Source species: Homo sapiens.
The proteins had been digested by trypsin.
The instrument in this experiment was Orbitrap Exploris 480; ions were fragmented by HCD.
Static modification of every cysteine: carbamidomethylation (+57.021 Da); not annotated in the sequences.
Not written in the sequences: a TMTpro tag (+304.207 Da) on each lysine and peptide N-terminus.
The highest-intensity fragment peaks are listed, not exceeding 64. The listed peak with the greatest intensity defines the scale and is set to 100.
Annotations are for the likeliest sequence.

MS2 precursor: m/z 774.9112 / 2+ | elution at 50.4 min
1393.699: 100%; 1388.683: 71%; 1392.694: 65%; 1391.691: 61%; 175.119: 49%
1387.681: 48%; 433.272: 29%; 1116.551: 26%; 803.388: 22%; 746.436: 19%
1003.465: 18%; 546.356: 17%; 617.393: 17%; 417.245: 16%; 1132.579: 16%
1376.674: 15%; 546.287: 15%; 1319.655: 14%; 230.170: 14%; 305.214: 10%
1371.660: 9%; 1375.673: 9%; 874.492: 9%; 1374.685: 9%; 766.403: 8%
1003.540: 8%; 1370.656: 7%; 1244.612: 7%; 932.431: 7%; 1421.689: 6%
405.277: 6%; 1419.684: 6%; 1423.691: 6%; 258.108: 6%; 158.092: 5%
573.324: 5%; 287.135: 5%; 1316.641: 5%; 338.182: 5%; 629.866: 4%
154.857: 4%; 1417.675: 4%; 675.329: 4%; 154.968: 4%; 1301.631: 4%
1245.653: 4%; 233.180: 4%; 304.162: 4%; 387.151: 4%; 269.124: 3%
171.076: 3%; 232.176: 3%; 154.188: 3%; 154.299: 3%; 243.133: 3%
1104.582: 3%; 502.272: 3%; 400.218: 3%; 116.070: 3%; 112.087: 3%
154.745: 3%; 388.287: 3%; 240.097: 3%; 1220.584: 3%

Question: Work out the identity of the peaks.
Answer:
- y1, 175.119
- y2, 304.162
- y3, 417.245
- y4, 546.287
- y5, 675.329
- y6, 803.388
- y7, 932.431
- y8, 1003.465
- y9, 1116.551
- b1, 433.272
- b2, 546.356
- b3, 617.393
- b4, 746.436
- b5, 874.492
- b6, 1003.540
- b7, 1132.579
- b8, 1245.653
- y1-NH3, 158.092
- y2-NH3, 287.135
- y3-NH3, 400.218
- a1, 405.277
- a7, 1104.582
- parent-NH3(2+), 766.403
- EQE internal, 387.151
- immonium R-NH3, 112.087
- whole tag, 305.214

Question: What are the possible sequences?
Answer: QLAEQEELER
Assignment confidence: 99%
Runners-up: none found

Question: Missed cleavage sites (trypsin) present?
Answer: Zero missed sites.

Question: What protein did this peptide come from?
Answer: Switch-associated protein 70 (SWAP70, Q9UH65), residues 330 to 339.

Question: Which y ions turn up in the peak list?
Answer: y1, y2, y3, y4, y5, y6, y7, y8 and y9.

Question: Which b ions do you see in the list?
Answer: b1, b2, b3, b4, b5, b6, b7 and b8.